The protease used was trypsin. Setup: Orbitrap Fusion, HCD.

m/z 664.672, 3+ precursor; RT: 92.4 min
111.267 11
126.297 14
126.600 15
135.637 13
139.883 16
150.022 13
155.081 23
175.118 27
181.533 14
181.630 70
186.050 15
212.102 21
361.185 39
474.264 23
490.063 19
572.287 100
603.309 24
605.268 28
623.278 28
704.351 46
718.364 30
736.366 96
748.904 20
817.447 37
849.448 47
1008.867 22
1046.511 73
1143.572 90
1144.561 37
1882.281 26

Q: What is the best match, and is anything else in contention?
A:
1. QHDLELLPGGDLTEIGER	99%

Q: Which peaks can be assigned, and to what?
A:
- 155.081: int(PG)
- 175.118: y1
- 212.102: int(PGG)
- 361.185: y3
- 474.264: y4
- 572.287: y11²⁺
- 603.309: y5
- 605.268: b5-H2O
- 623.278: b5
- 704.351: y6
- 718.364: b6-H2O
- 736.366: b6
- 817.447: y7
- 849.448: b7
- 1046.511: y10
- 1143.572: y11